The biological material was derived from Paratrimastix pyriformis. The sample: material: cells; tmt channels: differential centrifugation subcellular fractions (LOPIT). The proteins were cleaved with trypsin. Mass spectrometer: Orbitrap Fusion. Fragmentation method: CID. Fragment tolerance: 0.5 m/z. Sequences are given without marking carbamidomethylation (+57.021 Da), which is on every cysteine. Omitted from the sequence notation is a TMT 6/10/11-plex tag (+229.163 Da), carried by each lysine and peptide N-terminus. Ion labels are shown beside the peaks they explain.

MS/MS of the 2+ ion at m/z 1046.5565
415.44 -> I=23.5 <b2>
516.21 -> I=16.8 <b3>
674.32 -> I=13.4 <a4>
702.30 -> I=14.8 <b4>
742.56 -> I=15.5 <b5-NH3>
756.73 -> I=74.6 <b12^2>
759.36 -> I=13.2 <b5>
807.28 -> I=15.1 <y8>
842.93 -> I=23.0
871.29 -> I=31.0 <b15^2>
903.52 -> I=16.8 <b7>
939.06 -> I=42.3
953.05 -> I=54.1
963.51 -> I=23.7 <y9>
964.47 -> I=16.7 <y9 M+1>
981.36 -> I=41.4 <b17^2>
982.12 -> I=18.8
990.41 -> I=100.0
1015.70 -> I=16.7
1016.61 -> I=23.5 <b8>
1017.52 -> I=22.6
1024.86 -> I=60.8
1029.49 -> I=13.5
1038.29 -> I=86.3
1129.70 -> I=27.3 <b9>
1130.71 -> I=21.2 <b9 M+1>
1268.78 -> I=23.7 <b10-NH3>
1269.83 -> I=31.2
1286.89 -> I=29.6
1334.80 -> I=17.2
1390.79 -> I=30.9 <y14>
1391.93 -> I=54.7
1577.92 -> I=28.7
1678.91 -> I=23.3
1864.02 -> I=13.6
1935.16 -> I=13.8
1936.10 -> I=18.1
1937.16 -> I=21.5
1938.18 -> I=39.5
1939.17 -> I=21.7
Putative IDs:
1. GQTWGGSLIRPEATGYGL (prob. 99%)
Elemental formula: C91[13C]4H147N24[15N]O28; Monoisotopic mass: 2091.0952 Da; Mass error: +1.6 ppm; Bond coverage: 11 of 17; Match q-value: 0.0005; Observed mass: 2091.098 Da